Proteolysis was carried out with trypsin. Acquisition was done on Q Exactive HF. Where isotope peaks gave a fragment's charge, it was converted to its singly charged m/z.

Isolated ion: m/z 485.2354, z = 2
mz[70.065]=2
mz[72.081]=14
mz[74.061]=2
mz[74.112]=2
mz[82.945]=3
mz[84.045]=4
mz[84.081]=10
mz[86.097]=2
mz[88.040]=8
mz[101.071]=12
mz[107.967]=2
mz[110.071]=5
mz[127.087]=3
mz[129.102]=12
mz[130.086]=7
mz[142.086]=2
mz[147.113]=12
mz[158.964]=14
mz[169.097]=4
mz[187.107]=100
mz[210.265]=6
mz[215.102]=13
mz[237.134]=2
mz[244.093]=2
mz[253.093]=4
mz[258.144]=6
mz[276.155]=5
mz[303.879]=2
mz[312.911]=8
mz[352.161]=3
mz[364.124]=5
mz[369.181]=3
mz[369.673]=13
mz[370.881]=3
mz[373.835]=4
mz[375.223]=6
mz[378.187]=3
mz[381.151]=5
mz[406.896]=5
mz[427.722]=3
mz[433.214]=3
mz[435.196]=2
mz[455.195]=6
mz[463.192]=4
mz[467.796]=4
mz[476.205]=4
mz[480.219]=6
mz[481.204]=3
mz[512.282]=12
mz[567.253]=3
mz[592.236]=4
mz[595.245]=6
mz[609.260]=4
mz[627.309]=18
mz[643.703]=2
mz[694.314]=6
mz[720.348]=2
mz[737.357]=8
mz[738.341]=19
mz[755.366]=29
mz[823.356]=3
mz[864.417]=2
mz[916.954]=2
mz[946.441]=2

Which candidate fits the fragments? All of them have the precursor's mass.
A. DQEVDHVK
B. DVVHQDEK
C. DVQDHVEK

(C)

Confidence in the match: firm, 99%
Annotation:
72.081  immonium V
84.045  immonium E-H2O
84.081  immonium K-NH3
88.040  a1
101.071  immonium Q
110.071  immonium H
129.102  y1-H2O
130.086  y1-NH3
147.113  y1
187.107  a2
215.102  b2
237.134  internal HV
244.093  internal QD
253.093  internal DH
258.144  y2-H2O
276.155  y2
352.161  internal DHV
369.181  y6-H2O 2+
369.673  y6-NH3 2+
375.223  y3
378.187  y6 2+
381.151  internal QDH
427.722  y7 2+
480.219  internal VQDH
481.204  internal DHVE
512.282  y4
567.253  a5
595.245  b5
627.309  y5
694.314  b6
737.357  y6-H2O
738.341  y6-NH3
755.366  y6
823.356  b7